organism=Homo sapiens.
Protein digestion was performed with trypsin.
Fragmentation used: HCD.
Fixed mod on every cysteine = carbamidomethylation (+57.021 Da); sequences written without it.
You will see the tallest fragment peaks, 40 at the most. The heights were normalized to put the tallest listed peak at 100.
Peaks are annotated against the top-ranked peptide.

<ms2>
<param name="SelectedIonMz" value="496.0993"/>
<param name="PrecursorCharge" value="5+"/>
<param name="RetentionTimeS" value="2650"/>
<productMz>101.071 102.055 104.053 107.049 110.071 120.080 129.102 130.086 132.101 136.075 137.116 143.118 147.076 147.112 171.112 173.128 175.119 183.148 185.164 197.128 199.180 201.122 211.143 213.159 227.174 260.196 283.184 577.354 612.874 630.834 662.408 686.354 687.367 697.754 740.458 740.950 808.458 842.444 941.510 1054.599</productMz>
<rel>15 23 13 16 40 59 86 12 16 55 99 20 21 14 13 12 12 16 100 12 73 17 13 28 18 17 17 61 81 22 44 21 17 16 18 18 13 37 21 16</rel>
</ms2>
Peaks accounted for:
129.10 y1-H2O
130.09 y1-NH3
147.11 y1
185.16 a2
213.16 b2
260.20 y2
577.35 y11++
612.87 y12++
662.41 y13++
740.46 y15++
1054.60 b11
Leading candidate: VISSANRAVVGVVAGGGRIDKPILK - 0.90
Theoretical neutral mass: 2475.4649 Da
Precursor mass error: -1.9 ppm
Matched intensity: 39%
Cleavages seen: 8 of 24
From protein: Large ribosomal subunit protein uL2 (RPL8, P62917)
Residues: 157-181
Organism: Homo sapiens
Residues the ladder does not order: V1-I2, S3-V10, G15-I23